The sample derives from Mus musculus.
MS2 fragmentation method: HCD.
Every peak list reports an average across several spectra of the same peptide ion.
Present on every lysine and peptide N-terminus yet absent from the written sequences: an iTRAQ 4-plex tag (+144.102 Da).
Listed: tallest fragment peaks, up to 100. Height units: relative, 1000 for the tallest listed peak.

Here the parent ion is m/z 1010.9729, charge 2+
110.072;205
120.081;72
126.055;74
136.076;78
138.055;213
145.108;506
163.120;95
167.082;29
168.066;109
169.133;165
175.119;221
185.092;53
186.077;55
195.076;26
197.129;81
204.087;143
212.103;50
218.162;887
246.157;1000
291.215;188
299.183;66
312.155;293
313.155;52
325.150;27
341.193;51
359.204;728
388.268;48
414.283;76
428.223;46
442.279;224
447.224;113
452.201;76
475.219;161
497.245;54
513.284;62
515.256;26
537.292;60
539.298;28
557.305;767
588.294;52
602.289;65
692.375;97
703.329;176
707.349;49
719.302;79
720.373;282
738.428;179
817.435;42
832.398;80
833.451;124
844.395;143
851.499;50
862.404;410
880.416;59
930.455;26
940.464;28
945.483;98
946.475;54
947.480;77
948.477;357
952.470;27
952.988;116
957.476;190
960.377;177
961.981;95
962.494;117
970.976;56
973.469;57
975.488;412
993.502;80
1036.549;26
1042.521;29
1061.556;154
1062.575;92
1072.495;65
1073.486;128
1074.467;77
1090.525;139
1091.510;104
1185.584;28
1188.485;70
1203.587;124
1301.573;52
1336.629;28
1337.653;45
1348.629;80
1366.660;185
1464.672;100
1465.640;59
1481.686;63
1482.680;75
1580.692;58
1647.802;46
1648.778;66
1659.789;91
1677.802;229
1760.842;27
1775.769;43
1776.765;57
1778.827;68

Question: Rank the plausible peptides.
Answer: TPVDYIDLPYSSS[Phospho]PSR
How sure: 0.95

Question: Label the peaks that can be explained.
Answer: 175.119 = y1; 359.204 = y3; 960.377 = y8; 1073.486 = y9; 1188.485 = y10; 1301.573 = y11; 1775.769 = y15; 246.157 = b1; 442.279 = b3; 557.305 = b4; 720.373 = b5; 833.451 = b6; 948.477 = b7; 1061.556 = b8; 341.193 = y3-H2O; 428.223 = y4-H3PO4; 515.256 = y5-H3PO4; 602.289 = y6-H3PO4; 862.404 = y8-H3PO4; 975.488 = y9-H3PO4; 1090.525 = y10-H3PO4; 1203.587 = y11-H3PO4; 1366.660 = y12-H3PO4; 1481.686 = y13-H3PO4; 1677.802 = y15-H3PO4; 539.298 = b4-H2O; 930.455 = b7-H2O; 218.162 = a1; 414.283 = a3; 692.375 = a5; 961.981 = precursor-H3PO4 2+; 167.082 = internal-PS-H2O; 169.133 = internal-PV-CO; 185.092 = internal-PS; 197.129 = internal-PV; 312.155 = internal-PVD; 475.219 = internal-PVDY; 588.294 = internal-PVDYI; 703.329 = internal-PVDYID; 136.076 = imm(Y); 145.108 = whole tag; 313.155 = internal-PVD M+1; 962.494 = precursor-H3PO4 2+ M+1; 1062.575 = b8 M+1; 1091.510 = y10-H3PO4 M+1; 1482.680 = y13-H3PO4 M+1; 1776.765 = y15 M+1